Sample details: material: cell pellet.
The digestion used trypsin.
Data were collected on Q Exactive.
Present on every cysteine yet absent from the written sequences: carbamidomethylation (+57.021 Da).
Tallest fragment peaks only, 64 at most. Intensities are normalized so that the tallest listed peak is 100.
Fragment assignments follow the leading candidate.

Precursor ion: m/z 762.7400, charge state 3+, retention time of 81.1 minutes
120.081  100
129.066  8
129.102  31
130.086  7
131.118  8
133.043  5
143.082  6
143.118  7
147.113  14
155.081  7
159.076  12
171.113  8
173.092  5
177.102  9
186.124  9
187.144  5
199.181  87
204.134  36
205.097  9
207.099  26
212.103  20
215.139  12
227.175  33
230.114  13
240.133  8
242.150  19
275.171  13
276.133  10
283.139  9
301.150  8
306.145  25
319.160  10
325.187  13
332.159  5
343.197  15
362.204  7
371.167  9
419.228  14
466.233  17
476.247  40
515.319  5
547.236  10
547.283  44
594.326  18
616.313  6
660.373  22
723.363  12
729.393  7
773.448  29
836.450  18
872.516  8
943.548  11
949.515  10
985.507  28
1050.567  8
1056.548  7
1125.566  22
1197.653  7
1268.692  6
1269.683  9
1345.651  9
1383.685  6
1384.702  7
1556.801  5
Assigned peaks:
147.113 y1
204.134 y2
319.160 y3
466.233 y4
594.326 y5
723.363 y6
836.450 y7
1050.567 y9
1197.653 y10
1268.692 y11
227.175 b2
660.373 b7
129.102 y1-H2O
130.086 y1-NH3
186.124 y2-H2O
301.150 y3-H2O
199.181 a2
212.103 internal GAT-H2O
230.114 internal GAT
276.133 internal GFA
306.145 internal TGF
419.228 internal ITGF
120.081 imm(F)
Best match: IITGFAGATADAFTLLEKFDGK, near certain, 99%
Precursor mass error: +1.7 ppm
Explained intensity: 52%
Cleavages seen: 12 of 21
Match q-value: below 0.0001
Source protein: ATP-dependent protease subunit HslV (hslV, A0A0B7GQE6)
Precursor neutral mass: 2285.198 Da